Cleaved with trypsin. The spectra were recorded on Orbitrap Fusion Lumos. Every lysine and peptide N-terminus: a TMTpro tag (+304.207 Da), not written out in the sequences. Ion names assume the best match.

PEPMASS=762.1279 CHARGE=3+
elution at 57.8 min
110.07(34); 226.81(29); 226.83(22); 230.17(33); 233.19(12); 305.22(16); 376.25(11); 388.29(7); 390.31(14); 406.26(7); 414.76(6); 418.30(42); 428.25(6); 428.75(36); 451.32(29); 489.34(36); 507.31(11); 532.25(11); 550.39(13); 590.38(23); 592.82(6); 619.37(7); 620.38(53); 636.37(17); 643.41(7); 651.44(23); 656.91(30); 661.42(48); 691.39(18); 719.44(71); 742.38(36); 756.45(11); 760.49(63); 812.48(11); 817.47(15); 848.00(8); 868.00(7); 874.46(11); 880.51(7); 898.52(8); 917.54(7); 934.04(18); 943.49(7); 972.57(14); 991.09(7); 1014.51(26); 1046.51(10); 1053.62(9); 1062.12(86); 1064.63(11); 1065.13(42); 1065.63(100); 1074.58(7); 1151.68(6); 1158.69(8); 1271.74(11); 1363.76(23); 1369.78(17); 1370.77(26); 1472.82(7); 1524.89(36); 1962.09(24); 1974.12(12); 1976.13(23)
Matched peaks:
305.22  cleaved tag
390.31  a1
418.30  b1
451.32  y1
489.34  b2
550.39  y2
590.38  b3
643.41  b4-H2O
651.44  y3
656.91  y6 2+
661.42  b4
756.45  prec-NH3 3+
760.49  b5
812.48  y9 2+
817.47  b10 2+
848.00  y10 2+
868.00  b11 2+
874.46  int(PDKND)
880.51  y5
898.52  y11 2+
917.54  b12 2+
934.04  y12 2+
972.57  b7
1524.89  y8
Matches:
* IATAVPDKNDTVK [99%]
Modified residues: only the fixed ones | Mass error: -0.0 ppm | Explained intensity: 36% | Order not fixed by the main ion series: P6-D7, N9-D10
Probably mixed in: ALMVHVGGDNM(ox)SDQPKPLGGGGER, charge 4, m/z 762.40; its peaks: y6 532.25, b3 620.38, b4 719.44, y8 742.38, y10 1271.74